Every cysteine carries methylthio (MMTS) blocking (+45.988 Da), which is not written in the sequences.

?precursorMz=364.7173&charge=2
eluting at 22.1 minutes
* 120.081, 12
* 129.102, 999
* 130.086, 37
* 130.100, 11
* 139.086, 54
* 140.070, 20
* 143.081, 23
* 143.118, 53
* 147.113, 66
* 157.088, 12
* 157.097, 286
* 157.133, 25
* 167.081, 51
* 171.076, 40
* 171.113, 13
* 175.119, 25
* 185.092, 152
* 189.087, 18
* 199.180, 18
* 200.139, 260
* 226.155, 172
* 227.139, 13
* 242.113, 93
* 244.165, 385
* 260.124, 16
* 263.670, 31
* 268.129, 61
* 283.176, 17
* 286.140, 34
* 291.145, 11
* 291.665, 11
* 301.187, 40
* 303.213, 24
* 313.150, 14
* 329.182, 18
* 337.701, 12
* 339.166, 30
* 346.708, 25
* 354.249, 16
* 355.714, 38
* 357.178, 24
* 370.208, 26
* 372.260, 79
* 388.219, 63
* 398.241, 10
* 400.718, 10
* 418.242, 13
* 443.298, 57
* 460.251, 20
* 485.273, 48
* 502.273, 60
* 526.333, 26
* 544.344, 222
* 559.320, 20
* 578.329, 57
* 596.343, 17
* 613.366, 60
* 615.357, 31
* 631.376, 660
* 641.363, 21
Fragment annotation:
147.113: y1+ +K
244.165: y2+ +P
372.260: y3+ +K
443.298: y4+ +A
544.344: y5+ +T
631.376: y6+ +S
185.092: b2+ +PS
286.140: b3+ +T
357.178: b4+ +A
485.273: b5+ +K
291.665: b6++ +P
129.102: y1-H2O+
130.086: y1-NH3+
226.155: y2-H2O+
227.139: y2-NH3+
354.249: y3-H2O+
526.333: y5-H2O+
263.670: y5-H2O++
613.366: y6-H2O+
167.081: b2-H2O+
268.129: b3-H2O+
339.166: b4-H2O+
157.097: a2+
329.182: a4+
355.714: precursor-H2O++
171.076: int ST-H2O
189.087: int ST
200.139: int AK
242.113: int STA-H2O
260.124: int STA
283.176: int TAK-H2O
301.187: int TAK
388.219: int STAK
398.241: int TAKP
ID: PSTAKPK, probability 99%
Mass error: -3.8 ppm | Explained intensity: 87% | Backbone bonds with an ion: 6 of 6 | Specificity: one end was not made by the enzyme | Order not shown by the fragments: none

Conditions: Species sampled: Marchantia polymorpha. Proteins were cut into peptides with trypsin. Tandem mass spectra were obtained on Orbitrap Exploris 480 by means of HCD fragmentation.